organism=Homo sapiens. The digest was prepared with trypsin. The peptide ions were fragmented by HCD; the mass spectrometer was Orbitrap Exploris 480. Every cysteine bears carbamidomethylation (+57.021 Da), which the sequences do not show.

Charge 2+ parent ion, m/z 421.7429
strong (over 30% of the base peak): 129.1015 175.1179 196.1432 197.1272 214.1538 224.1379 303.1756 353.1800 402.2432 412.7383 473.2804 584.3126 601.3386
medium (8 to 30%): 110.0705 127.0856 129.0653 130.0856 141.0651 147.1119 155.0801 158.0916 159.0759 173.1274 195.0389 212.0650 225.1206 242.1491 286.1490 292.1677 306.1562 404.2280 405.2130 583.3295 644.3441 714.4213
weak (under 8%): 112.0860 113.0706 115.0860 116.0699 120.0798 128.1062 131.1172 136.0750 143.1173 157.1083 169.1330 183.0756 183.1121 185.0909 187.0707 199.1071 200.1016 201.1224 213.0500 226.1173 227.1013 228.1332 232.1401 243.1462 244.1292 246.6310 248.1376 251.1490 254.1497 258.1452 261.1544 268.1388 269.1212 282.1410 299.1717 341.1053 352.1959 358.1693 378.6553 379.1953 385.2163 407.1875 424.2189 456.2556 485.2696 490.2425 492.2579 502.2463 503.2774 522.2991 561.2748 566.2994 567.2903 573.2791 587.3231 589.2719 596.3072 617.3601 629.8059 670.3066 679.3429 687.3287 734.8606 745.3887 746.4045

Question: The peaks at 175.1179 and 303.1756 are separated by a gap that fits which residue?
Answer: A difference of 128.0577 is observed; it matches glutamine (Q), residue mass 128.0586.

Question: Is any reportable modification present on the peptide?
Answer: The answer is no.

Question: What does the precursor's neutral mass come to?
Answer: By the relation M = (m/z − 1.00728) × 2, M is 841.471 Da.

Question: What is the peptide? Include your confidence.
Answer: QLQAVQR [high]

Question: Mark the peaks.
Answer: imm. R-NH3 112.09 | y1-H2O 157.11 | y1-NH3 158.09 | y1 175.12 | int(QA) 200.10 | a2 214.15 | b2-H2O 224.14 | b2-NH3 225.12 | int(VQ) 228.13 | b2 242.15 | y2-NH3 286.15 | int(QAV) 299.17 | y2 303.18 | b3-H2O 352.20 | b3-NH3 353.18 | y3-NH3 385.22 | y3 402.24 | prec-H2O²⁺ 412.74 | b4-NH3 424.22 | y4-NH3 456.26 | y4 473.28 | b5-H2O 522.30 | y5-NH3 584.31 | y5 601.34 | y6 714.42

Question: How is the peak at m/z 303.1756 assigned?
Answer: At m/z 303.1756: y2, corresponding to the last 2 residues (QR), charge 1+.

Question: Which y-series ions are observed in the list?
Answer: y1, y2, y3, y4, y5 and y6.

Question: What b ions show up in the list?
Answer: b2.

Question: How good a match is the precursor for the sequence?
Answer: Calculation gives m/z 421.7458, hence an error of -6.8 ppm.